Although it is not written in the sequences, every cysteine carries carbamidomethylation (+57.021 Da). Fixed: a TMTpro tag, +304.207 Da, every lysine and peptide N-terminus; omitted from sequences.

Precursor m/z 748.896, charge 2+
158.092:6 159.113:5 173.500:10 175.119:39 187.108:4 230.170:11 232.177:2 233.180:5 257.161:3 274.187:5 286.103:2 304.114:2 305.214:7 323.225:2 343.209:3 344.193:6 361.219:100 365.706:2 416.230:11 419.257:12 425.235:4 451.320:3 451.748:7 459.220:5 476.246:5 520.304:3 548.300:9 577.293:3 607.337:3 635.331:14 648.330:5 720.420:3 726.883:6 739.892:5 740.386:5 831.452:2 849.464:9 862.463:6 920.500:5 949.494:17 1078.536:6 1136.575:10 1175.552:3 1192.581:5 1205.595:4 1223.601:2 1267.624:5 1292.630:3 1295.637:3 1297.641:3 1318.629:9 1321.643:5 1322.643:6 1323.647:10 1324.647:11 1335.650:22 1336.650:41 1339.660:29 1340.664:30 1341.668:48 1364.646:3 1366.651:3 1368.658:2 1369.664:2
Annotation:
y1 175.119
y2 274.187
y3 361.219
y4 476.246
y5 577.293
y6 648.330
y8 862.463
y9 949.494
y10 1078.536
b1 419.257
b2 548.300
b3 635.331
b5 849.464
b6 920.500
b8 1136.575
b9 1223.601
y1-NH3 158.092
y2-NH3 257.161
y3-H2O 343.209
y3-NH3 344.193
y4-NH3 459.220
b5-H2O 831.452
b9-H2O 1205.595
a2 520.304
a3 607.337
prec-H2O++ 739.892
prec-NH3++ 740.386
internal-SV-CO 159.113
internal-SV 187.108
internal-TDS-H2O 286.103
internal-TDS 304.114
tag ion 305.214
Matches:
#1 NESLTATDSVR (99%)
Modifications: only the fixed ones | Calculated mass: 1495.7803 Da | Intensity explained: 50% | Bond coverage: 9 of 10 | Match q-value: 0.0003 | Measured neutral mass: 1495.777 Da | Order not fixed by the main ion series: L4-T5

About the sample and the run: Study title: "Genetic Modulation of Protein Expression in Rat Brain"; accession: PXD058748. The sample was obtained from Rattus norvegicus. Digestion protease: trypsin. Spectra from Orbitrap Fusion, fragmentation method HCD.